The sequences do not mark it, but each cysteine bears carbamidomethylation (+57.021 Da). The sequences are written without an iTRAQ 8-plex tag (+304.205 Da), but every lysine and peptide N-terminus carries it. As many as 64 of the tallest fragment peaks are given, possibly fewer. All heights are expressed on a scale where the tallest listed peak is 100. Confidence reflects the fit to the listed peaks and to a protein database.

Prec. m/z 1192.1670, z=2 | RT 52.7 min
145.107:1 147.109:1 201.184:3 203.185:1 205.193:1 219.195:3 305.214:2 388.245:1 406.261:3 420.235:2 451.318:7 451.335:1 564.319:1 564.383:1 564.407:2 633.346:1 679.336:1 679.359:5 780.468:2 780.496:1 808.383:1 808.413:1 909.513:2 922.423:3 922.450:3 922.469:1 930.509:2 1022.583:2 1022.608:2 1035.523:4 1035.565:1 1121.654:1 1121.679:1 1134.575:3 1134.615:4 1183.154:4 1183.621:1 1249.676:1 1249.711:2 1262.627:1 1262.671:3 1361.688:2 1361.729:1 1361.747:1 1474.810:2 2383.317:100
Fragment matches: 305.214 is whole tag, 406.261 is b1, 451.318 is y1, 564.319 is b3, 564.407 is y2, 679.359 is b4, 780.468 is y4, 808.413 is b5, 909.513 is y5, 922.450 is b6, 1022.608 is y6, 1035.523 is b7, 1121.679 is y7, 1134.575 is b8, 1183.154 is precursor-H2O²⁺, 1249.711 is y8, 1262.671 is b9, 1361.729 is b10, 1474.810 is b11, 2383.317 is precursor
Match: TSADENLVQVLESEIK
Chance of being right: 0.99
Mods: only the fixed ones; Chemical formula: C89[13C]14H175N25[15N]2O36; Theoretical neutral mass: 2382.3103 Da; Precursor error: +3.8 ppm; Explained intensity: 78%; Measured neutral mass: 2382.319 Da

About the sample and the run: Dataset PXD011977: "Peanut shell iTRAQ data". The sample was prepared from Arachis hypogaea. Conditions of this sample: run type: fraction series; material: shell; extract: high-pH reversed-phase peptide fraction; itraq channels: mixed treatment conditions. Cleavage enzyme: trypsin. For these measurements the instrument was TripleTOF 5600.